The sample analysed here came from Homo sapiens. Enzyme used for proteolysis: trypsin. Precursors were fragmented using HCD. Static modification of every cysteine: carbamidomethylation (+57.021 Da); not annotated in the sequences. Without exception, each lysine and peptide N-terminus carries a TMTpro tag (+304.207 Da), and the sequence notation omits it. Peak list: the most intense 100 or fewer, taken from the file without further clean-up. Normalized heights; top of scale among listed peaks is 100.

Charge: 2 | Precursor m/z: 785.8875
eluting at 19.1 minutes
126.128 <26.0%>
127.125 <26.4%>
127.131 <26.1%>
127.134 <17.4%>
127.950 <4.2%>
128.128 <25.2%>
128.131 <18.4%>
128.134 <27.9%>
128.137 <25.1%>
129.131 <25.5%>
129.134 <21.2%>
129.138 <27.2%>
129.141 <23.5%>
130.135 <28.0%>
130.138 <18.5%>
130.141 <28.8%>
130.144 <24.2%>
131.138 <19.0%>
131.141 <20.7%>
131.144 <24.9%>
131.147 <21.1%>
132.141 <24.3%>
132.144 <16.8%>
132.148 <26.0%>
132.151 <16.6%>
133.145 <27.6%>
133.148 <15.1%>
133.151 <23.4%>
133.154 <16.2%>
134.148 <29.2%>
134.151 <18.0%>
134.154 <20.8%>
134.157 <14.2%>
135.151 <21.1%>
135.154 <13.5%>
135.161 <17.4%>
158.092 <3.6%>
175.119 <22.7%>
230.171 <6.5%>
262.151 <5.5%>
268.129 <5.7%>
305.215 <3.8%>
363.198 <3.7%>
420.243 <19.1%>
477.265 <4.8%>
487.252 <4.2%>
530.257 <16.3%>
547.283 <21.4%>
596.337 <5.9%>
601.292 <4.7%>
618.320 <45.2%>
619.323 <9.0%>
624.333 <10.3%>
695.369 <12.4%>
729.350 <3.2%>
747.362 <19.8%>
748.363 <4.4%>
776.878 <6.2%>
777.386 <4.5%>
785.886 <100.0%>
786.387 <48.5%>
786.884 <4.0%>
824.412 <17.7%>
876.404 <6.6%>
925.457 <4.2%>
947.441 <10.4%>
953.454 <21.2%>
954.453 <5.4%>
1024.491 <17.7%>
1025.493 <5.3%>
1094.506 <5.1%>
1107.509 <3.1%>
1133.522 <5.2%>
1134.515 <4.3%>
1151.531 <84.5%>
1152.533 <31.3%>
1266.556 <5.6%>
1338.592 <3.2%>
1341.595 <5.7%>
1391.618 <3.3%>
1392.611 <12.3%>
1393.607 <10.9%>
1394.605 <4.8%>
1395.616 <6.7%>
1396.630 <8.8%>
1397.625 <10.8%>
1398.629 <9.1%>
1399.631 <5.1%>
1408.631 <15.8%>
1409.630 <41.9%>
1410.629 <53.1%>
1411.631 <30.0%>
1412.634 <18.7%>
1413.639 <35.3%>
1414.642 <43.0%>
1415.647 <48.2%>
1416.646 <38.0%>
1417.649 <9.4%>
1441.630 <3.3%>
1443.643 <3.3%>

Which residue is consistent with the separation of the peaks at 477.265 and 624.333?
The interval measures 147.068 and matches phenylalanine (F), residue mass 147.068.

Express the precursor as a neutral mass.
The m/z less the proton mass (1.00728), all multiplied by 2, is 1569.760 Da.

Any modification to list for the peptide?
No, none.

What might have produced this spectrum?
DGFAEEAPSTSR
Confidence: 0.99

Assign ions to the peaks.
175.12 [y1], 262.15 [y2], 363.20 [y3], 547.28 [y5], 618.32 [y6], 747.36 [y7], 876.40 [y8], 947.44 [y9], 1094.51 [y10], 1151.53 [y11], 420.24 [b1], 477.27 [b2], 624.33 [b3], 695.37 [b4], 824.41 [b5], 953.45 [b6], 1024.49 [b7], 158.09 [y1-NH3], 530.26 [y5-NH3], 601.29 [y6-NH3], 729.35 [y7-H2O], 1133.52 [y11-H2O], 596.34 [a3], 925.46 [a6], 776.88 [precursor-H2O(2+)], 785.89 [precursor(2+)], 305.22 [tag ion], 126.13 [tag reporter], 127.13 [tag reporter], 127.13 [tag reporter], 127.13 [tag reporter], 128.13 [tag reporter], 128.13 [tag reporter], 128.13 [tag reporter], 128.14 [tag reporter], 129.13 [tag reporter], 129.13 [tag reporter], 129.14 [tag reporter], 129.14 [tag reporter], 130.14 [tag reporter], 130.14 [tag reporter], 130.14 [tag reporter], 130.14 [tag reporter], 131.14 [tag reporter], 131.14 [tag reporter], 131.14 [tag reporter], 131.15 [tag reporter], 132.14 [tag reporter], 132.14 [tag reporter], 132.15 [tag reporter], 132.15 [tag reporter], 133.15 [tag reporter], 133.15 [tag reporter], 133.15 [tag reporter], 133.15 [tag reporter], 134.15 [tag reporter], 134.15 [tag reporter], 134.15 [tag reporter], 134.16 [tag reporter], 135.15 [tag reporter], 135.15 [tag reporter], 135.16 [tag reporter], 619.32 [y6+i], 748.36 [y7+i], 777.39 [precursor-H2O(2+)+i], 786.39 [precursor(2+)+i], 786.88 [precursor(2+)+2i], 954.45 [b6+i], 1025.49 [b7+i], 1152.53 [y11+i]

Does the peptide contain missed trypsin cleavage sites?
It has none.

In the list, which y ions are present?
y1, y2, y3, y5, y6, y7, y8, y9, y10 and y11.

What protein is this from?
Non-structural maintenance of chromosomes element 3 homolog (NSMCE3, Q96MG7), residues 41 to 52.